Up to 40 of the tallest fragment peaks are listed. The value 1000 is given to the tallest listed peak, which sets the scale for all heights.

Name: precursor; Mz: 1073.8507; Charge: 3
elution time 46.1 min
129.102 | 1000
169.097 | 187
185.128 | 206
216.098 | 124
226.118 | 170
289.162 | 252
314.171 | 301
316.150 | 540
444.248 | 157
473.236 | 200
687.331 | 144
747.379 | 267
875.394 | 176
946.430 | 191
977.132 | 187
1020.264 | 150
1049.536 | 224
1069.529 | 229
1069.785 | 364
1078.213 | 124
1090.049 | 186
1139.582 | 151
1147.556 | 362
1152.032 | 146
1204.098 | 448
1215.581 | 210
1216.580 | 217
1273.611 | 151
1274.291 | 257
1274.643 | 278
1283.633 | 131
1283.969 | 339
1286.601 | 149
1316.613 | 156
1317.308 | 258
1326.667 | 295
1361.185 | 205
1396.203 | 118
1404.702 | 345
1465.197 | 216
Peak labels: 1216.580 (y(9)+ isotope), 1215.581 (y(9)+), 473.236 (b(4)-NH3+), 1286.601 (y(10)+)
Best match: KYPTVSEIGDSAITEDNLAGFLHEYMYR
Est. probability: 60%
Alternative assignments: none of these (40%)

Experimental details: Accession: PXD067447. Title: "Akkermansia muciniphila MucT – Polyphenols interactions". This sample is of Akkermansia muciniphila ATCC BAA-835 origin. Experimental condition: strain: MucT (ATCC BAA-835); material: cells; medium: basal medium; treatment: vehicle control; time: 12 h. For digestion, trypsin was used. Spectra from Orbitrap Exploris 480, fragmentation method HCD.